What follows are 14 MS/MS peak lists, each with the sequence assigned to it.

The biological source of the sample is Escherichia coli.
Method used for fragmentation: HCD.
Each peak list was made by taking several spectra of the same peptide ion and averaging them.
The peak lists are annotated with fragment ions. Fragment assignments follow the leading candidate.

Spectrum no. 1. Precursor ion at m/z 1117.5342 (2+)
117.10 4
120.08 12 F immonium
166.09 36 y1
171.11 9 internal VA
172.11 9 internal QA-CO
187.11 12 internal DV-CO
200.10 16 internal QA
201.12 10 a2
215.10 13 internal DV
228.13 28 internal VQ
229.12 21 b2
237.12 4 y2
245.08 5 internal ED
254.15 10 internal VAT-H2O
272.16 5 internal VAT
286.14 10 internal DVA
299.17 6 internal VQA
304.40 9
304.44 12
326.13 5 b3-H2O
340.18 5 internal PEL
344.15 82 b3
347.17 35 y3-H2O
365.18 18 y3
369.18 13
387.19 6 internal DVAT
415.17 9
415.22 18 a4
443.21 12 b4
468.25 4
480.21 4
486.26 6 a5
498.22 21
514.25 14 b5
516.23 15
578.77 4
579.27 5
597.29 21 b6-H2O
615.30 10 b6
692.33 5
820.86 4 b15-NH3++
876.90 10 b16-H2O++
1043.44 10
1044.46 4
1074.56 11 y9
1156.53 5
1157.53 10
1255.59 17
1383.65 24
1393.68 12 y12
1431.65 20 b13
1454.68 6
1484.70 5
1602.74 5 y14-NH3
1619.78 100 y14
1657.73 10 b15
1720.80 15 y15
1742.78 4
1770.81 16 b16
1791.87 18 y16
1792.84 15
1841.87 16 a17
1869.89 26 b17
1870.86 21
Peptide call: VEDVATPEGFDRDPELVQAF
Confidence: almost certain

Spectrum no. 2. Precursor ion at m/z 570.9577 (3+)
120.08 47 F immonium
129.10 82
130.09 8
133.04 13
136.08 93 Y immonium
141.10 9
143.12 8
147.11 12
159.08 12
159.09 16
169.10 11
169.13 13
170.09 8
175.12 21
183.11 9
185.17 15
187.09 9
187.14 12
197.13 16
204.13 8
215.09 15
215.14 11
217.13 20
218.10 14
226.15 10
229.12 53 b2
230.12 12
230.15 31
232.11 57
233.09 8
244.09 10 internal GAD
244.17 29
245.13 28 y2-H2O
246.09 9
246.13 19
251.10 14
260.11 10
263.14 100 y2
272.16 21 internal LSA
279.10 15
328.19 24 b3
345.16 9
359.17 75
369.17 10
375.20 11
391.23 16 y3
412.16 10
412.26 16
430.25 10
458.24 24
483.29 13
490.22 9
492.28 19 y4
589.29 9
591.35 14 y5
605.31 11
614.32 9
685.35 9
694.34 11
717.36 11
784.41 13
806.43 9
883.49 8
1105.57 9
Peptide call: VEVLSAGADDYVTKPF
Confidence: highly likely

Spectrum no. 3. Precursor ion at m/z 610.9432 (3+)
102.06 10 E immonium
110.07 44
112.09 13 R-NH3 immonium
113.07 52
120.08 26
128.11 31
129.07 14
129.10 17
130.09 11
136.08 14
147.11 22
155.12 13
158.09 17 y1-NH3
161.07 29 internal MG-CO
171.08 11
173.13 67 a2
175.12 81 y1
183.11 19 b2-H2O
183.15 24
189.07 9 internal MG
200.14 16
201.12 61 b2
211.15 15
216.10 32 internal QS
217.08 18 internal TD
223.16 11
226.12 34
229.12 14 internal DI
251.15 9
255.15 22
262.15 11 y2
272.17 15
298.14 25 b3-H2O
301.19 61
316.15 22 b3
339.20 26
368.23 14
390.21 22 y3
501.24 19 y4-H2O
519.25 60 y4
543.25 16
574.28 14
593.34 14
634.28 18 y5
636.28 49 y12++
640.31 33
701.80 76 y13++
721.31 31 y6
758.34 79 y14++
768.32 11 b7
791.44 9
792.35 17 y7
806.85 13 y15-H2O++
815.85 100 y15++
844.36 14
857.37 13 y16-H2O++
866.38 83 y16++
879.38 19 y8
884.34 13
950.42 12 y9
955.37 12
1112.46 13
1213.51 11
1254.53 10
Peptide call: VTDIMGEIASASDEQSR + a sodium ion in place of a proton (+21.982 Da) (site open)
Confidence: almost certain

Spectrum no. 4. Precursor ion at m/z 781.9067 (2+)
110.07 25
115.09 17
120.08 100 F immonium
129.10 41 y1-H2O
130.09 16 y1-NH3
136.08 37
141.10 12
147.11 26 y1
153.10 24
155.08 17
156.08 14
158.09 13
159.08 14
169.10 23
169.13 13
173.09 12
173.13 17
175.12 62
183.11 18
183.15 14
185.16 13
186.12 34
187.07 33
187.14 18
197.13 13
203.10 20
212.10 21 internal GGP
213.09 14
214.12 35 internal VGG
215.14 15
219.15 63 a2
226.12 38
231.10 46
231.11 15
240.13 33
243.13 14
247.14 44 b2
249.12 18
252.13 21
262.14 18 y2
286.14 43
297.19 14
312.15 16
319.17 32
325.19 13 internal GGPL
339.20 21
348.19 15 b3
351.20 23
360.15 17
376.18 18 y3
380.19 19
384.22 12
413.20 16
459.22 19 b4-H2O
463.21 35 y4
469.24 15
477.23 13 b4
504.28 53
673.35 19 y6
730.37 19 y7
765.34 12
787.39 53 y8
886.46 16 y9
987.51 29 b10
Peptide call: VFTEVTVGGPLSNN[Deamidated]K
Confidence: highly likely

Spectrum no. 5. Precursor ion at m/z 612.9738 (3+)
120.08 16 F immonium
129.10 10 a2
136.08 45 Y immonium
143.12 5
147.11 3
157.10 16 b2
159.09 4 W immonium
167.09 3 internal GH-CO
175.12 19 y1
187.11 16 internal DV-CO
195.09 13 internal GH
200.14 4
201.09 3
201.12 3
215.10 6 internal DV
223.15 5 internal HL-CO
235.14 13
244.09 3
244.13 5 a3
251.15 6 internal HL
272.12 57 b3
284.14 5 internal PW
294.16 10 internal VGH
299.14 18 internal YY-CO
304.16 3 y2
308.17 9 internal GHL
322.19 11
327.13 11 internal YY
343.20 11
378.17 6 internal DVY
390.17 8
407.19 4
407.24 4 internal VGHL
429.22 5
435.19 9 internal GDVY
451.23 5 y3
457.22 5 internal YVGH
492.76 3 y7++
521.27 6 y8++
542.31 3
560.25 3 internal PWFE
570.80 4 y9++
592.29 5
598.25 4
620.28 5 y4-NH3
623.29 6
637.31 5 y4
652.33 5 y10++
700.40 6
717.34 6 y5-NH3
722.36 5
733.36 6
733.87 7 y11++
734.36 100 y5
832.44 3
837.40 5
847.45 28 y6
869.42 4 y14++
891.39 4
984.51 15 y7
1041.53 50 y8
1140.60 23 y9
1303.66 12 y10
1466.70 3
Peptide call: VGDVYYVGHLPWFER
Confidence: almost certain

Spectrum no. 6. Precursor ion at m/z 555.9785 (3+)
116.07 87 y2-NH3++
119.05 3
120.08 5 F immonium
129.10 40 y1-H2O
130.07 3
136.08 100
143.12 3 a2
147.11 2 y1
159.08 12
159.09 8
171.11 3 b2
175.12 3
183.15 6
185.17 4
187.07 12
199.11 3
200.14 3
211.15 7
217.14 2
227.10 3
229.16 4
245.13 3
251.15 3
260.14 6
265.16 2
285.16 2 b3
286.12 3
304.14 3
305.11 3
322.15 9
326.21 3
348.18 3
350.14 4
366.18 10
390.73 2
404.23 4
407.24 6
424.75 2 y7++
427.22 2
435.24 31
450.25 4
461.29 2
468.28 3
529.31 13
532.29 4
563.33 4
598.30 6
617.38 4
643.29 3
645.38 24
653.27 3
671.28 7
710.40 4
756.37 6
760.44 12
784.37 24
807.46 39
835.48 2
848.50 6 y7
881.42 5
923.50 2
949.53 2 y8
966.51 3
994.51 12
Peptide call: VANLTAFTPDFKITK
Confidence: highly likely

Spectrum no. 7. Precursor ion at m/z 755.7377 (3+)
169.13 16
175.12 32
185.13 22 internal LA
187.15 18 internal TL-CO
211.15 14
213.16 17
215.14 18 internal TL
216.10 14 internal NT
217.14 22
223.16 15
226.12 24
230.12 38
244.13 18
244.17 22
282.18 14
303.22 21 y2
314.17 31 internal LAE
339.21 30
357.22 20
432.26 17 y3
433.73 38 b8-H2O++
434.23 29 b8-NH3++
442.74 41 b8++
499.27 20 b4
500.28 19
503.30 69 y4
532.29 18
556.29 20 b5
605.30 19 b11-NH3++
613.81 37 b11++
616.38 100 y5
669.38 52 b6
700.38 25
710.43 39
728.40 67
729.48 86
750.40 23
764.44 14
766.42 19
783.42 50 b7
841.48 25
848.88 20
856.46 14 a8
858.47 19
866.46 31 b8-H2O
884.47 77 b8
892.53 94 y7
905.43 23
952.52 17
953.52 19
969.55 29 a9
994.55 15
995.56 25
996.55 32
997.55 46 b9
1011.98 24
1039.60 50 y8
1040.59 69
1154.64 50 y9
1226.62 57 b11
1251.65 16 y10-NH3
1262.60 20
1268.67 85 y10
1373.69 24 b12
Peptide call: VRNEGLNTLNDFYLLAERK
Confidence: almost certain

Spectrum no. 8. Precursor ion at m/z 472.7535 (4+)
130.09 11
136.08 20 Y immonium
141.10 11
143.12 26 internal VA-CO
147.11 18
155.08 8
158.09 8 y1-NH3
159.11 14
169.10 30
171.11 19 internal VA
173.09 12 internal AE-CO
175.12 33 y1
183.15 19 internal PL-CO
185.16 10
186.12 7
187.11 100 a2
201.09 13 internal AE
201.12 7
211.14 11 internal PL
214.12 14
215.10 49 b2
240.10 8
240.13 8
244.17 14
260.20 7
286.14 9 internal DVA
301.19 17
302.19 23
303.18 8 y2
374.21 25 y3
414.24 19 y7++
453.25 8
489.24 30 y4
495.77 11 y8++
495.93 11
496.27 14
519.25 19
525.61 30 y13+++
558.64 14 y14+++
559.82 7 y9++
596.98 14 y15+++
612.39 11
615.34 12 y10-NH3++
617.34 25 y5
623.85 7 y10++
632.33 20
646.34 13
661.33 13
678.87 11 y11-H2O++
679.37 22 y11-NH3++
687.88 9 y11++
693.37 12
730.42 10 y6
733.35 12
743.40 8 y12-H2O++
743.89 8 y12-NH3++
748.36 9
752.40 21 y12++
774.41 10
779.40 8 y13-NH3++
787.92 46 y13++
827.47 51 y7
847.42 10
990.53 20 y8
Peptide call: VDVAEQQKYPLKDAQR
Confidence: almost certain

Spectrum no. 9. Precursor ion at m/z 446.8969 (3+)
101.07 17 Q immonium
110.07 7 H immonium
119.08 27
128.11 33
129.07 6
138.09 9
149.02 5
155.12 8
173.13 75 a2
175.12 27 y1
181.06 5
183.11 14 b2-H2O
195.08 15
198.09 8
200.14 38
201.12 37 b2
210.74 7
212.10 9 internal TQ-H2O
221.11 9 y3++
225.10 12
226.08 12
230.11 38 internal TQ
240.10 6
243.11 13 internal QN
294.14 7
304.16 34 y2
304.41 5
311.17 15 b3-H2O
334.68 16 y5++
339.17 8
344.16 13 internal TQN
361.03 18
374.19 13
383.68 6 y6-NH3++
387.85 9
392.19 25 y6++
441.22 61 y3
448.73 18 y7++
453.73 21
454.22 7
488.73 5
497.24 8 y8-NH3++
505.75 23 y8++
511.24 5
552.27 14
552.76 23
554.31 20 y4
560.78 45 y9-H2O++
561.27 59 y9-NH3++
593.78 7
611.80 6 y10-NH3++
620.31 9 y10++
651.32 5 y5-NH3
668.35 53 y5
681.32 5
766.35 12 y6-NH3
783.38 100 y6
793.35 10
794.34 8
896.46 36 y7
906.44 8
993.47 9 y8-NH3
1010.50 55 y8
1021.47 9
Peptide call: VTQNIDNLHER
Confidence: almost certain

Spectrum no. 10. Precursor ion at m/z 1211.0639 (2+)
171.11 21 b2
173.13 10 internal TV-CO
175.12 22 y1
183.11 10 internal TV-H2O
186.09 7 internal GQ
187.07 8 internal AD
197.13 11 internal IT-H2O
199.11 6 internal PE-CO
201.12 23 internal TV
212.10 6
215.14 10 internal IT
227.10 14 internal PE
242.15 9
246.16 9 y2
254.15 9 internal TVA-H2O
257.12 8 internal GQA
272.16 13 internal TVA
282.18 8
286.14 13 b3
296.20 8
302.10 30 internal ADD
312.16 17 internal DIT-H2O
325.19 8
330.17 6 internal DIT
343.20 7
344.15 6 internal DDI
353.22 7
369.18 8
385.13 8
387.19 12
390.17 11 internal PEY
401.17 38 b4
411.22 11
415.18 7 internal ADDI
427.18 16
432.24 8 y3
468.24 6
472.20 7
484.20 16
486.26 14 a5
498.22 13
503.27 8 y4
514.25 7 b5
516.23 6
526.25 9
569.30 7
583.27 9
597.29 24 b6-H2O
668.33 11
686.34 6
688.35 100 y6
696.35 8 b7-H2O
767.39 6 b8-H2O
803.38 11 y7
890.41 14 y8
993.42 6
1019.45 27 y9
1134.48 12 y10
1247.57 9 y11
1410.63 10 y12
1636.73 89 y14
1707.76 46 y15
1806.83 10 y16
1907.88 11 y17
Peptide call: VADDITVAPEYLDESN[Deamidated]GQAWAR
Confidence: almost certain

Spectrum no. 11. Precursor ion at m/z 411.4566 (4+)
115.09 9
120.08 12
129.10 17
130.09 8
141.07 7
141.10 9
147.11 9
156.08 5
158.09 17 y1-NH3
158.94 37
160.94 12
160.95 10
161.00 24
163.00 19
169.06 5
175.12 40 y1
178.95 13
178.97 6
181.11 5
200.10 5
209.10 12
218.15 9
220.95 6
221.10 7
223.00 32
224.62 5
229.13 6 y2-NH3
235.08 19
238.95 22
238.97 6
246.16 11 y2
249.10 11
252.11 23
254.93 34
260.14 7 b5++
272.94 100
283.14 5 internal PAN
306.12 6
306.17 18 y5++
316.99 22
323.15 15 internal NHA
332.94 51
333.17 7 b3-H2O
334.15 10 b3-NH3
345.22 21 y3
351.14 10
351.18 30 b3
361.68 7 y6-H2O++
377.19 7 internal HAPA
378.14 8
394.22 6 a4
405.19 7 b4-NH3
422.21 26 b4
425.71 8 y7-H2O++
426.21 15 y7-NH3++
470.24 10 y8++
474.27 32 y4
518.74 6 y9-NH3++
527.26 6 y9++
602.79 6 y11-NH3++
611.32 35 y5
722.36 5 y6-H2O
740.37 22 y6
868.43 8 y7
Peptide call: VNHAPANAQEHEVAR
Confidence: almost certain

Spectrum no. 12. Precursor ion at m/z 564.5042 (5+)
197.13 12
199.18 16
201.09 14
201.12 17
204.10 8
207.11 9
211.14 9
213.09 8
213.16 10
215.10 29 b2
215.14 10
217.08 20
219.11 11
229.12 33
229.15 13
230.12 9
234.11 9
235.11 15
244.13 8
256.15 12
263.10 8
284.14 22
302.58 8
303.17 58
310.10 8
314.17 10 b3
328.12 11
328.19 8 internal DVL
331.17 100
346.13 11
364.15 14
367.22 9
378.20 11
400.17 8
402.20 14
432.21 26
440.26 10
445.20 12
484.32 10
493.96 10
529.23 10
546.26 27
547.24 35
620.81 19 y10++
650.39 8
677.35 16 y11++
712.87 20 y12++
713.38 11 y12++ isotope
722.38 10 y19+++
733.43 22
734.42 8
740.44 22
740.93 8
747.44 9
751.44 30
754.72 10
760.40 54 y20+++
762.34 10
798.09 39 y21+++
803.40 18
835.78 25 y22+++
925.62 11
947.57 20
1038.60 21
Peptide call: VDVLINGERVDALALITHRDNSQNR
Confidence: highly likely

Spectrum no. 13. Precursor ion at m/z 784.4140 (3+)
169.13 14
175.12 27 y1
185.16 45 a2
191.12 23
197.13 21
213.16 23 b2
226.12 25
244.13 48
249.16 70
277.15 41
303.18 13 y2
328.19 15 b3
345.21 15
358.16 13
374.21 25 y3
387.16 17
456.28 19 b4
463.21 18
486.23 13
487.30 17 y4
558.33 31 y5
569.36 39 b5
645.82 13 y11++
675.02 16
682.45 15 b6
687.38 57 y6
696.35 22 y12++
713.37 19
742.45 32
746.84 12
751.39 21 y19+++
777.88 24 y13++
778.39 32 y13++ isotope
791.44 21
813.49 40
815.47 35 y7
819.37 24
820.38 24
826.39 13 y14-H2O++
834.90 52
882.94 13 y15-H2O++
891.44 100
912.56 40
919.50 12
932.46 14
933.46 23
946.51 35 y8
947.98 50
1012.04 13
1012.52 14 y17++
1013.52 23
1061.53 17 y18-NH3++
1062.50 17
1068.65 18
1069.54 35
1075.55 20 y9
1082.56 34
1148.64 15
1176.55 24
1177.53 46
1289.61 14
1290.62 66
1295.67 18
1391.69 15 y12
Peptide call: VLDKILN[Deamidated]YTNTEMKEAIAQR
Confidence: almost certain

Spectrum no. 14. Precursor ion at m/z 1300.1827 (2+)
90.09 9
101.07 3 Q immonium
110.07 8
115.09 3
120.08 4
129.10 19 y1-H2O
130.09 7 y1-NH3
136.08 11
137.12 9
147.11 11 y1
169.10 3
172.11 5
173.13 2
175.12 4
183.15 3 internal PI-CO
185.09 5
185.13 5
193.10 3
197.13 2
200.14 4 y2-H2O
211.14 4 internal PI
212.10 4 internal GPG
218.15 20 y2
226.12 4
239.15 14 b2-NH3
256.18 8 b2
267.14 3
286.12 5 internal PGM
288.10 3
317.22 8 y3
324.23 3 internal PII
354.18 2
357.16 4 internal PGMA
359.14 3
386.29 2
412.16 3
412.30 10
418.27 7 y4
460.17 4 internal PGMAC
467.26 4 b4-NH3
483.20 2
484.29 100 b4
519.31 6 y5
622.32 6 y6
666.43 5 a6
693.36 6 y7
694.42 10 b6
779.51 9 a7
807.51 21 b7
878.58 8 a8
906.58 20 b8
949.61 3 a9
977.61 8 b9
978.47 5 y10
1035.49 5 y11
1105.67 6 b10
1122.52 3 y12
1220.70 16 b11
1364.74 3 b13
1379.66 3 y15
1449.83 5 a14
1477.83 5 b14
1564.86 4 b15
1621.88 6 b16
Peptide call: VRIDPIIVAQDGSLSGPGMACTTVAK
Confidence: almost certain